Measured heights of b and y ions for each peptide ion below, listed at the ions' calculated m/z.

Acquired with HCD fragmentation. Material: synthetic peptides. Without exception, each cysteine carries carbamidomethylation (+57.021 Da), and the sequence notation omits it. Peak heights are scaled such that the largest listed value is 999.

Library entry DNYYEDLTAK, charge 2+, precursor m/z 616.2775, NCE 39
147.1128	410	y1
218.1499	370	y2
230.0771	999	b2
319.1976	509	y3
393.1405	60	b3
432.2816	290	y4
547.3086	240	y5
676.3512	410	y6
839.4146	280	y7
1002.4778	90	y8

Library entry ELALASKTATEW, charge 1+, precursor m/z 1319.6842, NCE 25
243.1339	40	b2
314.1711	250	b3
427.2551	250	b4
498.2922	430	b5
585.3243	270	b6
713.4192	360	b7
735.3672	390	y6
814.4669	859	b8
822.3992	589	y7
885.5040	769	b9
893.4363	280	y8
986.5517	639	b10
1006.5204	180	y9
1077.5575	160	y10
1115.5942	999	b11
1190.6416	60	y11

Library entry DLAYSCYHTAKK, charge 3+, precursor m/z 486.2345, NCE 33
147.1128	959	y1
229.1183	999	b2
275.2078	180	y2
300.1554	190	b3
346.2449	100	y3
374.2110	20	y6(2+)
447.2926	200	y4
454.2263	240	y7(2+)
497.7424	809	y8(2+)
579.2740	799	y9(2+)
584.3515	220	y5
614.7926	869	y10(2+)
747.4148	190	y6
907.4454	150	y7
994.4775	360	y8

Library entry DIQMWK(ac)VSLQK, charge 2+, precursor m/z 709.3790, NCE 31
147.1128	160	y1
229.1183	450	b2
275.1714	170	y2
357.1768	909	b3
372.7343	20	y6(2+)
388.2554	170	y3
465.7740	120	y7(2+)
475.2875	839	y4
488.2173	340	b4
531.2943	30	y8(2+)
574.3559	579	y5
595.3235	30	y9(2+)
674.2966	100	b5
744.4614	689	y6
844.4022	90	b6
930.5407	999	y7
943.4706	50	b7
1061.5812	819	y8
1189.6398	250	y9

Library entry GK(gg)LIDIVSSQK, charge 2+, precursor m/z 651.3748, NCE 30
147.1128	70	y1
275.1714	40	y2
300.1666	370	b2
362.2034	120	y3
413.2507	390	b3
449.2354	350	y4
526.3348	160	b4
548.3038	230	y5
622.8641	110	y10(2+)
641.3617	60	b5
661.3879	190	y6
754.4457	70	b6
776.4149	639	y7
853.5142	70	b7
889.4989	799	y8
940.5462	20	b8
1002.5830	999	y9
1027.5782	20	b9

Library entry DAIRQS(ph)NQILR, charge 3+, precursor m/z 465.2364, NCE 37
175.1190	719	y1
187.0713	340	b2
288.2030	999	y2
401.2871	450	y3
456.2565	130	b4
529.3456	180	y4
643.3886	60	y5

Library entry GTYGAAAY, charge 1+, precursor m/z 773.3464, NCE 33
159.0764	420	b2
182.0812	999	y1
253.1183	609	y2
322.1397	200	b3
379.1612	679	b4
450.1983	579	b5
521.2354	509	b6
592.2725	250	b7

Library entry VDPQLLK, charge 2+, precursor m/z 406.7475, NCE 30
147.1128	130	y1
215.1026	310	b2
260.1969	60	y2
299.6998	470	y5(2+)
373.2809	160	y3
501.3395	80	y4
598.3923	999	y5
713.4192	150	y6

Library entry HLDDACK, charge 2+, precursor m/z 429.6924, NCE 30
147.1128	999	y1
251.1503	969	b2
307.1435	699	y2
366.1772	120	b3
378.1806	659	y3
481.2041	619	b4
493.2075	370	y4
552.2413	789	b5
608.2344	929	y5
712.2719	190	b6
721.3185	939	y6

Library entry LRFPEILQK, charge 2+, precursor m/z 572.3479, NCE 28
147.1128	370	y1
270.1924	80	b2
275.1714	270	y2
322.1818	20	b5(2+)
378.7238	70	b6(2+)
388.2554	170	y3
417.2609	60	b3
435.2658	110	b7(2+)
499.2951	60	b8(2+)
501.3395	110	y4
515.8058	20	y8(2+)
630.3821	20	y5
643.3562	440	b5
727.4349	60	y6
756.4403	719	b6
869.5244	999	b7
874.5033	110	y7
997.5829	609	b8

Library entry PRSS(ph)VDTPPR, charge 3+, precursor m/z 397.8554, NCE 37
127.5842	10	b2(2+)
171.1002	20	b3(2+)
175.1190	719	y1
185.1159	190	y3(2+)
254.1611	410	b2
254.5994	50	b4(2+)
272.1717	789	y2
341.1932	40	b3
361.6471	80	b6(2+)
369.2245	999	y3
470.2722	629	y4
508.1915	20	b4
585.2991	260	y5
607.2599	70	b5
722.2869	90	b6

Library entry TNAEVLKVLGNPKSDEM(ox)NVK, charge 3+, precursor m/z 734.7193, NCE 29
147.1128	736	y1
216.0979	946	b2
246.1812	105	y2
287.1350	526	b3
416.1776	421	b4
515.2460	210	b5
532.2581	526	y9(2+)
589.2795	158	y10(2+)
617.7902	263	y11(2+)
628.3301	210	b6
636.3021	158	y5
674.3323	368	y12(2+)
723.8665	421	y13(2+)
726.4145	158	b14(2+)
756.4250	158	b7
787.9140	683	y14(2+)
838.3611	579	y7
844.4560	999	y15(2+)
855.4935	158	b8
893.9902	736	y16(2+)
958.5115	473	y17(2+)
994.0301	789	y18(2+)
1028.5226	158	b19(2+)
1063.5088	210	y9

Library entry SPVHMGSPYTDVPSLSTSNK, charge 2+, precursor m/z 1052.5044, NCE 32
147.1128	40	y1
185.0921	70	b2
261.1557	110	y2
284.1605	50	b3
348.1878	140	y3
421.2194	440	b4
449.2354	140	y4
524.2695	70	y10(2+)
536.2675	230	y5
552.2599	310	b5
586.7557	40	b11(2+)
609.2814	110	b6
636.2899	20	b12(2+)
649.3515	60	y6
696.3134	350	b7
704.8514	30	y13(2+)
736.3835	70	y7
833.4363	999	y8
910.9278	450	y17(2+)
932.5048	230	y9
956.4294	100	b9
960.4620	70	y18(2+)
1008.9884	60	y19(2+)
1047.5317	80	y10
1057.4772	30	b10
1148.5793	100	y11
1172.5040	330	b11
1271.5725	390	b12
1311.6427	40	y12
1408.6954	470	y13
1455.6573	50	b14
1495.7275	100	y14
1552.7489	370	y15
1568.7413	70	b15
1655.7734	30	b16
1683.7894	210	y16
1820.8484	60	y17